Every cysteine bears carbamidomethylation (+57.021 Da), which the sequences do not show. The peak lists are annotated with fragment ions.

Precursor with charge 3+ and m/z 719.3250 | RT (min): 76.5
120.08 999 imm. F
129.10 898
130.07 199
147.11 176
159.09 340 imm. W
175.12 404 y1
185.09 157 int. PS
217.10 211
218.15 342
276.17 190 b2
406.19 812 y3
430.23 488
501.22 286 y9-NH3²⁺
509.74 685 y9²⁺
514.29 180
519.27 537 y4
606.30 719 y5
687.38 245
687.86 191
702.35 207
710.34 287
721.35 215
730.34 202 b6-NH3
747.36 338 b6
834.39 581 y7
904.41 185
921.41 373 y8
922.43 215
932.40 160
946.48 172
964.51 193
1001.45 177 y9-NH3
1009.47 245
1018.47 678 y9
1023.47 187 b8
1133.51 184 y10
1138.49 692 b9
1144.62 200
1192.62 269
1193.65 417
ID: FKNGNWFEDPSNNSIACR (near certain, 99%)
Modified residues: only the fixed ones; Precursor error: -0.4 ppm; Matched intensity: 60%; Stretches of unproven order: F1-K2, N3-W6, F7-E8, A16-C17

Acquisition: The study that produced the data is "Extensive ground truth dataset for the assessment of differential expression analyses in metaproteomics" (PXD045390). Proteolytic enzyme: trypsin. Spectra were acquired by HCD fragmentation; the instrument was Orbitrap Exploris 480.